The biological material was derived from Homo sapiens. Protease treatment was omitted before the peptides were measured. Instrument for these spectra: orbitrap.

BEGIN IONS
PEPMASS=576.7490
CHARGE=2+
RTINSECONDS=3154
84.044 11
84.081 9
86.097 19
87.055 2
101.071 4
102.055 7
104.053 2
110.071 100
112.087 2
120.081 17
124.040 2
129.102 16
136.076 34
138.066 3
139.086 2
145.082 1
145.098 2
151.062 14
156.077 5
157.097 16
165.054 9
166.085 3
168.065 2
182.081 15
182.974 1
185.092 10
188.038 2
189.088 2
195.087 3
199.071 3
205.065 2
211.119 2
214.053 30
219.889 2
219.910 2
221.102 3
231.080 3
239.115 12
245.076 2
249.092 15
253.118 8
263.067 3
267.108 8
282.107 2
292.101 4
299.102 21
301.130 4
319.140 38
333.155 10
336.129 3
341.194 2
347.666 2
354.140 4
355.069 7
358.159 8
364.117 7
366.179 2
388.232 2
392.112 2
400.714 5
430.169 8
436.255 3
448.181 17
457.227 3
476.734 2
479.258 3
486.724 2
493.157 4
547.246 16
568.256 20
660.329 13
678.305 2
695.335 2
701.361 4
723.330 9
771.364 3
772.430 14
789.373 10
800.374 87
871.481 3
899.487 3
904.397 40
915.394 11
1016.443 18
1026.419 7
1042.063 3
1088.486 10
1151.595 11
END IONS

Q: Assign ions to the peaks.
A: 182.081 [y(1) +Y]; 319.140 [y(2) +H]; 448.181 [y(3) +E]; 547.246 [y(4) +V]; 660.329 [y(5) +L]; 789.373 [y(6) +E]; 904.397 [y(7) +D]; 249.092 [b(2) +TM[+15.9949]]; 364.117 [b(3) +D]; 493.157 [b(4) +E]; 301.130 [y(2)-H2O]; 430.169 [y(3)-H2O]; 771.364 [y(6)-H2O]; 185.092 [b(2)-CH4SO]; 231.080 [b(2)-H2O]; 358.159 [internal DEL]; 392.112 [internal M[+15.9949]DE]; 457.227 [internal DELV]; 479.258 [internal LVEH]; 84.044 [Imm-E-H2O]; 86.097 [Imm-L/I]; 102.055 [Imm-E]; 104.053 [Imm-M]; 110.071 [Imm-H]; 136.076 [Imm-Y]

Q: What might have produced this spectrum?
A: TM[+15.9949]DELVEHY
ID confidence: confident, 99%

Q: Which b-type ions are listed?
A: b2, b3 and b4.

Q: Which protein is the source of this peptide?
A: Cytoplasmic protein NCK2 (NCK2, O43639), residues 351 to 359.

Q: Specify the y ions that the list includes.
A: y1, y2, y3, y4, y5, y6 and y7.